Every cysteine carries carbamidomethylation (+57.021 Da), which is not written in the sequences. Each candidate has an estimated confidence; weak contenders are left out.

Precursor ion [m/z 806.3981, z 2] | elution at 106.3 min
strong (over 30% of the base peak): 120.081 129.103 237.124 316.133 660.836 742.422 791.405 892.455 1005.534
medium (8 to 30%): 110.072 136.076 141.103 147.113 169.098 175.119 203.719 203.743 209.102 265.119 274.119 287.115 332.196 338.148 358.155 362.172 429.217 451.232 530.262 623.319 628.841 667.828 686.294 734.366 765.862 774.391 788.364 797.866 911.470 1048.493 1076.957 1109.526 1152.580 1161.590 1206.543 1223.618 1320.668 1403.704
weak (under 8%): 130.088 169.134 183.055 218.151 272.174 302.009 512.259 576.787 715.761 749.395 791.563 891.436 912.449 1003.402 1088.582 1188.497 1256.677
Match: GSFPAM(+15.99)ITPAYQNAK
Match confidence: almost certain, 99%
Modified residues: oxidation on M6
Backbone bonds with an ion: 11 of 14
Protein: Nebulin-related-anchoring protein (NRAP, Q86VF7)
Protein positions: 309-323
Neutral mass: 1610.782 Da
Stretches of unproven order: G1-S2, P9-A10, Y11-Q12
Identified fragments: 147.113 is y1, 218.151 is y2, 332.196 is y3, 623.319 is y5, 791.405 is y7, 892.455 is y8, 1005.534 is y9, 1152.580 is y10, 576.787 is y10²⁺, 1223.618 is y11, 1320.668 is y12, 660.836 is y12²⁺, 734.366 is y13²⁺, 129.103 is y1-H2O, 130.088 is y1-NH3, 774.391 is y7-NH3, 1088.582 is y10-CH4SO, 628.841 is y12-CH4SO²⁺, 274.119 is b3-H2O, 141.103 is int(PA-CO), 169.098 is int(PA), 316.133 is int(PAM(+15.99)), 429.217 is int(PAM(+15.99)I), 530.262 is int(PAM(+15.99)IT), 120.081 is F immonium, 136.076 is Y immonium

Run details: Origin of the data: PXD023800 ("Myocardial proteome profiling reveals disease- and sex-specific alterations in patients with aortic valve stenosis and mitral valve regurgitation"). organism=Homo sapiens. Protease used: trypsin. Precursors were fragmented using HCD.